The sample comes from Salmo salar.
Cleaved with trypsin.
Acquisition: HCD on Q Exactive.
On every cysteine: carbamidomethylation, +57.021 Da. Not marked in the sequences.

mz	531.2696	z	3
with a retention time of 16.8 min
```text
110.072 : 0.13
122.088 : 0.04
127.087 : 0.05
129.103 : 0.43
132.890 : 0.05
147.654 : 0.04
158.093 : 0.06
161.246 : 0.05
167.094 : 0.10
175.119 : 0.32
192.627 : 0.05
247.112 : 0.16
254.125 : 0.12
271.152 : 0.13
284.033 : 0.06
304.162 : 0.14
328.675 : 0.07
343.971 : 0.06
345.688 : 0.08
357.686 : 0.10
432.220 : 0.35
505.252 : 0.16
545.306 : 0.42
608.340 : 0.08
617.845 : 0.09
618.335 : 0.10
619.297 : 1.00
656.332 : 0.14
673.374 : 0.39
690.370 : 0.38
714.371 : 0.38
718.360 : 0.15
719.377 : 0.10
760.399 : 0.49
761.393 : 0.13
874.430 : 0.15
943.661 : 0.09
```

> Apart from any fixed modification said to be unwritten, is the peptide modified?
No reportable modification.

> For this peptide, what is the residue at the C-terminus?
R, that is, arginine.

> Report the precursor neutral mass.
1590.787 Da, from (m/z − 1.00728) × 3.

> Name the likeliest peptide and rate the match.
NRYANVNSQLQER
Match confidence: very strong, 99%

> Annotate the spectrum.
158.093 → y1-NH3
175.119 → y1
254.125 → b2-NH3
271.152 → b2
304.162 → y2
328.675 → y5-NH3++
432.220 → y3
505.252 → b4
545.306 → y4
619.297 → b5
656.332 → y5-NH3
673.374 → y5
690.370 → a6
718.360 → b6
760.399 → y6
874.430 → y7